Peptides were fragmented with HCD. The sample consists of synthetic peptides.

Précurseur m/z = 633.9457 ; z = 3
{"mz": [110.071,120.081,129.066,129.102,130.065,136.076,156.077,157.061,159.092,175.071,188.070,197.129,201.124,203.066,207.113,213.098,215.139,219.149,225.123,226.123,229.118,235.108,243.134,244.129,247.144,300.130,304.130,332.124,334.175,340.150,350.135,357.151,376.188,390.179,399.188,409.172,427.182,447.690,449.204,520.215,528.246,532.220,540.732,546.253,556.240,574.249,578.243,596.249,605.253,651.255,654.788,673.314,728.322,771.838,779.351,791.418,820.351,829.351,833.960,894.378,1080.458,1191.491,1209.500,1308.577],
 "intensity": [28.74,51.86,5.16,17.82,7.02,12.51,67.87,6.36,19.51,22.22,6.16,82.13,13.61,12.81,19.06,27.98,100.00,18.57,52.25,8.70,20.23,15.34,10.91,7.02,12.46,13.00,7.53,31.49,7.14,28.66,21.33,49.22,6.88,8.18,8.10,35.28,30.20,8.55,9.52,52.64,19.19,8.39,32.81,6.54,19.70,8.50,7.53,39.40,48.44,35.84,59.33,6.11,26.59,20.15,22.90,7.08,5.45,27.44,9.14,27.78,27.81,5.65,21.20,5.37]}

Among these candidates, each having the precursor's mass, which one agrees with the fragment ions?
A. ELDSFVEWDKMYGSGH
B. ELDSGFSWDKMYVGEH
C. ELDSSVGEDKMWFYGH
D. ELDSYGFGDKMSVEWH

Result: A, ELDSFVEWDKMYGSGH.

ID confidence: near certain, 99%
Interpreted peaks: 215.139 is a2, 156.077 is y1, 654.788 is y11²⁺, 520.215 is y5, 225.123 is b2-H2O, 120.081 is imm(F), 357.151 is y4, 605.253 is y10²⁺, 596.249 is y10-H2O²⁺, 651.255 is y6, 540.732 is y9²⁺, 332.124 is int. DSF-H2O, 427.182 is b4-H2O, 110.071 is imm(H), 340.150 is b3-H2O, 213.098 is y2, 1080.458 is y9, 894.378 is y8, 829.351 is y14²⁺, 728.322 is y12²⁺, 779.351 is y7, 175.071 is int. DS-CO, 350.135 is int. DSF, 1209.500 is y10, 229.118 is int. LD, 771.838 is y13²⁺, 159.092 is imm(W), 207.113 is int. SF-CO, 219.149 is int. FV-CO, 235.108 is int. SF, 201.124 is int. LD-CO, 300.130 is y3, 203.066 is int. DS, 136.076 is imm(Y), 247.144 is int. FV, 243.134 is b2, 449.204 is int. DSFV, 447.690 is y8²⁺, 574.249 is b5-H2O, 532.220 is y9-NH3²⁺, 390.179 is y7²⁺, 334.175 is int. SFV, 244.129 is int. DK, 376.188 is int. FVE, 673.314 is b6-H2O, 1191.491 is y10-H2O, 820.351 is y14-H2O²⁺, 1308.577 is y11